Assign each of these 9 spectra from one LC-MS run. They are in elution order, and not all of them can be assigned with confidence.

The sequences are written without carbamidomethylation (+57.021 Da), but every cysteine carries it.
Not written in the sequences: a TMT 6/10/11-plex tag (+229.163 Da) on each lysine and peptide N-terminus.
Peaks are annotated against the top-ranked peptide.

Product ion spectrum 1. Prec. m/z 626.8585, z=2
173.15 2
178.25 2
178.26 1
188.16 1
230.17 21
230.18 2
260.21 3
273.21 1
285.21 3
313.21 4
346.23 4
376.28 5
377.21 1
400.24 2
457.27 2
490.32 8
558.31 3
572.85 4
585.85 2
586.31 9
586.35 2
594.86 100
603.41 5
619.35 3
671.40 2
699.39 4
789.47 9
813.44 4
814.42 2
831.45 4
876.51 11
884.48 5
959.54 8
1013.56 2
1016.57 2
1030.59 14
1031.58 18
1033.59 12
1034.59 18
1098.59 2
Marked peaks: y1 376.28, y2 490.32, y3 603.41, y5 789.47, y6 876.51, b1 377.21, b2-CH4SO 400.24, b3-CH4SO 457.27, b4-CH4SO 586.31, b5-CH4SO 699.39, b6-CH4SO 813.44, prec-CH4SO^2 594.86, intact tag 230.17
First choice: M[Oxidation]SGEINK
Confidence: strong

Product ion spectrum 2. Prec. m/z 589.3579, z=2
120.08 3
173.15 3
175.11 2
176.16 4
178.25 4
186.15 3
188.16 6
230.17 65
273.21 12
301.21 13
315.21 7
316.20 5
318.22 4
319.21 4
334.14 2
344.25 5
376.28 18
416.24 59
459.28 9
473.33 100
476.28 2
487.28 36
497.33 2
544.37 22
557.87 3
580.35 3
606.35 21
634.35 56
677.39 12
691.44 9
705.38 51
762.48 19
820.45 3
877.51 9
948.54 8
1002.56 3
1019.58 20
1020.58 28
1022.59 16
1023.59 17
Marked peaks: y1 376.28, y2 473.33, y3 544.37, y4 691.44, y5 762.48, y6 877.51, b1 301.21, b2 416.24, b3 487.28, b4 634.35, b5 705.38, a1 273.21, a3 459.28, a4 606.35, a5 677.39, prec-H2O^2 580.35, DAF internal 334.14, immonium F 120.08, intact tag 230.17
First choice: ADAFAPK
Confidence: very strong

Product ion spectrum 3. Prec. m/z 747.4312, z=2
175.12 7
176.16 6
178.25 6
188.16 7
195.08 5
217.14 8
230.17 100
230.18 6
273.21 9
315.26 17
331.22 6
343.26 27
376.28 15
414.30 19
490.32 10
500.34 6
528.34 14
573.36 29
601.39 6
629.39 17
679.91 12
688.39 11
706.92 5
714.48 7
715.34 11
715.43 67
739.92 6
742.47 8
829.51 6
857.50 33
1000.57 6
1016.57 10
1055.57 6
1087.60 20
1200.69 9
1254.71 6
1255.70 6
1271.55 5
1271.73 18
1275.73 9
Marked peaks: y1 376.28, y2 490.32, b1 343.26, b2 414.30, b3 528.34, b4 629.39, b5 742.47, b6 857.50, y3-CH4SO 573.36, y4-CH4SO 688.39, y7-CH4SO 1016.57, y8-CH4SO 1087.60, a1 315.26, a3 500.34, a4 601.39, a5 714.48, a6 829.51, prec-CH4SO^2 715.43, intact tag 230.17
First choice: LANTLDM[Oxidation]NK
Confidence: very strong

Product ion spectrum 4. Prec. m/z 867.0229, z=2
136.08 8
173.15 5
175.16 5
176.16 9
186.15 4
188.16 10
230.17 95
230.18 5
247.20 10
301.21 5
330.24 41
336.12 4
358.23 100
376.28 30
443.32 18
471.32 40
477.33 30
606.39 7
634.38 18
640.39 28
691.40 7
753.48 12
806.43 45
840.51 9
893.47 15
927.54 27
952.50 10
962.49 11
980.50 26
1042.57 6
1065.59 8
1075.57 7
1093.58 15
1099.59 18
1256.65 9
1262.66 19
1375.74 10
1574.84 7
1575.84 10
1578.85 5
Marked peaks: y1 376.28, b1 301.21, intact tag 230.17
First choice: AIASADGTVIAASK
Confidence: weak

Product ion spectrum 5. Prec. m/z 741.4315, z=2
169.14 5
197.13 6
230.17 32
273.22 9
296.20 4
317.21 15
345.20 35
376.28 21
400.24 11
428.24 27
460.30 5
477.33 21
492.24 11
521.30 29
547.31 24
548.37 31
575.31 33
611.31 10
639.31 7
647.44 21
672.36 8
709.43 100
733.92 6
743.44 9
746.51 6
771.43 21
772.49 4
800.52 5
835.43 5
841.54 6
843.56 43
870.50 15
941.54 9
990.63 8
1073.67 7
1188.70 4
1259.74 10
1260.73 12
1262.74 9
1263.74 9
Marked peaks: y1 376.28, y2 477.33, y3 548.37, y4 647.44, y5 746.51, y6 843.56, y7 990.63, b1 345.20, b2 492.24, b3 639.31, b5 835.43, y2-NH3 460.30, y8-CH4SO 1073.67, b2-CH4SO 428.24, b3-CH4SO 575.31, b4-CH4SO 672.36, b5-CH4SO 771.43, b6-CH4SO 870.50, b7-CH4SO 941.54, a1 317.21, a3 611.31, prec-CH4SO^2 709.43, PVV internal 296.20, intact tag 230.17
First choice: DM[Oxidation]FPVVATK
Confidence: very strong

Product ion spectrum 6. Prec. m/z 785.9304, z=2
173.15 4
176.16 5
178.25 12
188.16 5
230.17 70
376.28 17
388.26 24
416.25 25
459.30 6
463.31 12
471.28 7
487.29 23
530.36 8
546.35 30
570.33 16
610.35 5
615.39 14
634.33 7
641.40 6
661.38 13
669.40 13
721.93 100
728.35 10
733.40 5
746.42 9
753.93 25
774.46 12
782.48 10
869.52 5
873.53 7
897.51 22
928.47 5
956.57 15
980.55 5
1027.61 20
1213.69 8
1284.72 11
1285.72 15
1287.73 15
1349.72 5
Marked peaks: y1 376.28, y2 463.31, y3 610.35, b1 416.25, b2 487.29, b3 634.33, b4 733.40, y3-CH4SO 546.35, y4-CH4SO 661.38, y5-CH4SO 774.46, y6-CH4SO 873.53, b3-CH4SO 570.33, b4-CH4SO 669.40, b5-CH4SO 782.48, b6-CH4SO 897.51, a1 388.26, a2 459.30, prec-CH4SO^2 753.93, intact tag 230.17
First choice: WAM[Oxidation]VIDM[Oxidation]SK
Confidence: very strong
Probable co-eluting peptide: GYYDVTLPGK, 2+, precursor 785.95. Ions: y3 530.36, b4 728.35, b6 928.47, y9 1284.72

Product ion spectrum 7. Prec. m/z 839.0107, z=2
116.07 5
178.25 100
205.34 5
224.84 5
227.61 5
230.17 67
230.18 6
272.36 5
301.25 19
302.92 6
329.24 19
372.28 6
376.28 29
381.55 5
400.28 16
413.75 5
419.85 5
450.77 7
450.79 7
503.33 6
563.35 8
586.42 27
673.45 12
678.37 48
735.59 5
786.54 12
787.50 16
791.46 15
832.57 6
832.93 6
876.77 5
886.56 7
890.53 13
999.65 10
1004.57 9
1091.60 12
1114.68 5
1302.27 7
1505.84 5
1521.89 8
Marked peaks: y1 376.28, y3 586.42, y4 673.45, y5 787.50, y6 886.56, y7 999.65, y8 1114.68, b1 329.24, b2 400.28, b3 563.35, b4 678.37, b5 791.46, b6 890.53, b7 1004.57, b8 1091.60, a1 301.25, a2 372.28, intact tag 230.17
First choice: VAYDIVNSPLK
Confidence: very strong

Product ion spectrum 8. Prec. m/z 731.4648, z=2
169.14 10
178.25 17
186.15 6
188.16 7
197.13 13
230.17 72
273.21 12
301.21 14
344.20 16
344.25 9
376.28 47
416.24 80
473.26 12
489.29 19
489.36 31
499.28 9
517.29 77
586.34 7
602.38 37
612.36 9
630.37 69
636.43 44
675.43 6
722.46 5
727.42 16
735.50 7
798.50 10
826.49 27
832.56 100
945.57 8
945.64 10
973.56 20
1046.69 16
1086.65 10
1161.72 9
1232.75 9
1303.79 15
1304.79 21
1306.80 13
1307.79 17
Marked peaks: y1 376.28, y2 489.36, y3 636.43, y4 735.50, y5 832.56, y6 945.64, y7 1046.69, y8 1161.72, b1 301.21, b2 416.24, b3 517.29, b4 630.37, b5 727.42, b6 826.49, b7 973.56, b8 1086.65, b3-H2O 499.28, b4-H2O 612.36, a1 273.21, a3 489.29, a4 602.38, a6 798.50, a7 945.57, prec-H2O^2 722.46, PV-CO internal 169.14, PV internal 197.13, PVF internal 344.20, intact tag 230.17
First choice: ADTLPVFLK
Confidence: very strong

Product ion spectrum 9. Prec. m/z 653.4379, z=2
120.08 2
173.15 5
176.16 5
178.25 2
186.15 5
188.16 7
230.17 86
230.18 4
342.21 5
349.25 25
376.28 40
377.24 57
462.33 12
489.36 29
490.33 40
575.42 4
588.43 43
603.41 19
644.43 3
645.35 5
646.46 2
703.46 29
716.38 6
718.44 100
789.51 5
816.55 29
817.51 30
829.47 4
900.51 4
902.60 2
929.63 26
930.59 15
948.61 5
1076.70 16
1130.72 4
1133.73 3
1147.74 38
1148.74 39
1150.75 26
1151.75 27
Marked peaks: y1 376.28, y2 489.36, y3 588.43, y4 703.46, y5 816.55, y6 929.63, b1 377.24, b2 490.33, b3 603.41, b4 718.44, b5 817.51, b6 930.59, a1 349.25, a2 462.33, a3 575.42, a5 789.51, a6 902.60, prec-H2O^2 644.43, LLD internal 342.21, immonium F 120.08, intact tag 230.17
First choice: FLLDVLK
Confidence: very strong

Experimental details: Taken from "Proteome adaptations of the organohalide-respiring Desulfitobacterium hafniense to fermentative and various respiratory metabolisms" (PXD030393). The origin of the sample is Desulfitobacterium hafniense DCB-2. Recorded for this sample: strain: DCB-2; material: cells; extract: OFF-Gel peptide fraction; fraction: 06. Cleaved with trypsin. Instrument: Orbitrap Fusion Lumos (fragmentation by HCD).